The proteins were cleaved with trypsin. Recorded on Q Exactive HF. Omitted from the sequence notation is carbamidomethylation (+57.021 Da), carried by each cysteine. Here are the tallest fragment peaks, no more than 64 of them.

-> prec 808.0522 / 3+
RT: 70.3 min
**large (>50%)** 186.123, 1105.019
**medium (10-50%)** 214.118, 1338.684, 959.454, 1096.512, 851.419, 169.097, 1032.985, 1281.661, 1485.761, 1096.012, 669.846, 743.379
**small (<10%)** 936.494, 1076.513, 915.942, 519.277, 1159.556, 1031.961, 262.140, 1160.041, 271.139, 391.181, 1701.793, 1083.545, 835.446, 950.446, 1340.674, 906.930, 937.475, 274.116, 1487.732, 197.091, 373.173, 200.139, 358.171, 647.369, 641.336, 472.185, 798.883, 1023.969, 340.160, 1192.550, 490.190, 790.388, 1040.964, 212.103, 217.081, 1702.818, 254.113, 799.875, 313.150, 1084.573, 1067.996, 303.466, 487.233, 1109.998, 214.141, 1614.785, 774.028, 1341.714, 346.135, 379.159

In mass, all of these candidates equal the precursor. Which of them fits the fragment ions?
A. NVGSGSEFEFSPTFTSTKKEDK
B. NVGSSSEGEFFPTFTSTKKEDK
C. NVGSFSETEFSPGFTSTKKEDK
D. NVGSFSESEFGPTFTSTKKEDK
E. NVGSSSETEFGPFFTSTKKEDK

It's D: NVGSFSESEFGPTFTSTKKEDK. How many b and y ions match? 14 for A, 14 for B, 15 for C, 22 for D and 12 for E.

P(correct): 99%
Labelled peaks: 186.123 a2, 1105.019 y20(2+), 214.118 b2, 1338.684 y12, 959.454 y17(2+), 1096.512 y20-17(2+), 851.419 y15(2+), 1032.985 y18(2+), 1281.661 y11, 1485.761 y13, 1096.012 y20-18(2+), 669.846 y12(2+), 743.379 y13(2+), 936.494 y8, 1076.513 y19(2+), 915.942 y16(2+), 519.277 y4, 262.140 y2, 271.139 b3, 391.181 y3, 835.446 y7, 950.446 y17-18(2+), 906.930 y16-18(2+), 197.091 b2-17, 373.173 y3-18, 358.171 b4, 647.369 y5, 641.336 y11(2+), 1023.969 y18-18(2+), 340.160 b4-18, 217.081 internal SE, 254.113 b3-17, 1067.996 y19-17(2+), 487.233 b5-18, 1614.785 y14, 379.159 internal GSFS